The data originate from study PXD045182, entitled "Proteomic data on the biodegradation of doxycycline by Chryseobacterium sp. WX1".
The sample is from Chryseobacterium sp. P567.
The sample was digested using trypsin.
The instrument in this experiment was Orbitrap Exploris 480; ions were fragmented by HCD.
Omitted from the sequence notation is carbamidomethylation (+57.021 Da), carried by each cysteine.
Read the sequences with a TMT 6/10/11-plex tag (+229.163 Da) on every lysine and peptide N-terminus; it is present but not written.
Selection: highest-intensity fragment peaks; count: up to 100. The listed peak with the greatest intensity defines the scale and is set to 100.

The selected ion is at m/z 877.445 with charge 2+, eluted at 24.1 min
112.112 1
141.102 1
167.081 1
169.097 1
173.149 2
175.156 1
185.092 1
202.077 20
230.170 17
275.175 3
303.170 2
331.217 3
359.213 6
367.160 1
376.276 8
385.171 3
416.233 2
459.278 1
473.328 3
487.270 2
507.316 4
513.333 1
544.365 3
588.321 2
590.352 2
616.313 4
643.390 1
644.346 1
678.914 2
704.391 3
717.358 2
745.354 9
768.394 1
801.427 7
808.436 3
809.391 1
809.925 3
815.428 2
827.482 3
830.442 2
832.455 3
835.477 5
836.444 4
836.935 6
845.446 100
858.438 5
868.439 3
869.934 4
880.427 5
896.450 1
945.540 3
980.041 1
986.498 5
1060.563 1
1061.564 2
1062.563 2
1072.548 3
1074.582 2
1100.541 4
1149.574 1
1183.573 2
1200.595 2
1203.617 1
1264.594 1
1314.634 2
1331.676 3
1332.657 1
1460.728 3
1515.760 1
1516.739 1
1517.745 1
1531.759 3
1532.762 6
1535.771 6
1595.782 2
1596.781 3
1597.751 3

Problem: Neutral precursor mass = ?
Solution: 1752.875 Da, from (m/z − 1.00728) × 2.

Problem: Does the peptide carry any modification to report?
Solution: Yes (oxidation on M9).

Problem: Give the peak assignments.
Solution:
- y_1 +K, 376.276
- y_2 +M, 507.316
- y_4 +NM[+15.9949], 768.394
- y_5 +Q, 896.450
- b_1 +E, 359.213
- b_2 +G, 416.233
- b_3 +A, 487.270
- b_4 +E, 616.313
- b_5 +E, 745.354
- b_6 +I, 858.438
- b_7 +Q, 986.498
- b_8 +N, 1100.541
- y_3-CH4SO, 590.352
- y_4-CH4SO, 704.391
- y_5-CH4SO, 832.455
- y_6-CH4SO, 945.540
- y_7-CH4SO, 1074.582
- y_8-CH4SO, 1203.617
- y_10-CH4SO, 1331.676
- b_9-CH4SO, 1183.573
- a_1, 331.217
- a_3, 459.278
- a_4, 588.321
- a_5, 717.358
- a_6, 830.442
- a_8, 1072.548
- precursor-CH4SO^2, 845.446
- precursor-H2O^2, 868.439
- tag ion, 230.170

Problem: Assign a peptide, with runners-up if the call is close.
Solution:
1. EGAEEIQNM[+15.9949]MK (strong)